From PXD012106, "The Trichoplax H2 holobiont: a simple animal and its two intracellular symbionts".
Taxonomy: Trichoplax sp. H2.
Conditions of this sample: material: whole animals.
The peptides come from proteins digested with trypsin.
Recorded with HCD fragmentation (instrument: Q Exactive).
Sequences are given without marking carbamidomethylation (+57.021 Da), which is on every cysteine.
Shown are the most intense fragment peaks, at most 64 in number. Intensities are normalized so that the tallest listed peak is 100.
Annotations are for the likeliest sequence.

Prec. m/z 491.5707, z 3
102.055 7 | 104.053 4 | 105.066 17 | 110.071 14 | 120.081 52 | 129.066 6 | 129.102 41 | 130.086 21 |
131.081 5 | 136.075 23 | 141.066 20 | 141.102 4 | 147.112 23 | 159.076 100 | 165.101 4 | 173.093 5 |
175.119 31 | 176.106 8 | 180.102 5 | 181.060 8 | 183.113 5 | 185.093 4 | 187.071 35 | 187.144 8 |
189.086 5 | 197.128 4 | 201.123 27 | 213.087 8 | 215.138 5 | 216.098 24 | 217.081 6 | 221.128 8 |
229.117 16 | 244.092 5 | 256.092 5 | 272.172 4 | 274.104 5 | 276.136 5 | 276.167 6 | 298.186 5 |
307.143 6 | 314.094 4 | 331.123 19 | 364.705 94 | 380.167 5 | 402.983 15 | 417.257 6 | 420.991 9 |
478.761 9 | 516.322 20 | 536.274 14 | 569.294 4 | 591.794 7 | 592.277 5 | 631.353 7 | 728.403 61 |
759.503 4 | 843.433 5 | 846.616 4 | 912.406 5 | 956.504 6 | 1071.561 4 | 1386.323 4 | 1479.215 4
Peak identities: 175.119 -> y1+ +R, 417.257 -> y3+ +NK, 516.322 -> y4+ +V, 631.353 -> y5+ +D, 728.403 -> y6+ +P, 364.705 -> y6++, 843.433 -> y7+ +D, 956.504 -> y8+ +L, 478.761 -> y8++, 536.274 -> y9++ +D, 187.071 -> b2+ +DA, 274.104 -> b3+ +S, 591.794 -> y10-NH3++, 256.092 -> b3-H2O+, 159.076 -> a2+, 185.093 -> int DP-CO, 201.123 -> int DL-CO, 213.087 -> int DP, 216.098 -> int SQ, 229.117 -> int DL, 244.092 -> int QD, 331.123 -> int SQD
Peptide: DASQDLDPDVNKR
Estimated confidence: secure, 99%
Alternative assignments: none
Mods: none | Molecular formula: C59H97N19O25 | Monoisotopic mass: 1471.6903 Da | Intensity explained: 56% | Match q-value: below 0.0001 | Protein: AH domain-containing protein (TRIADDRAFT_2519, B3RR81) | Position in protein: 166-178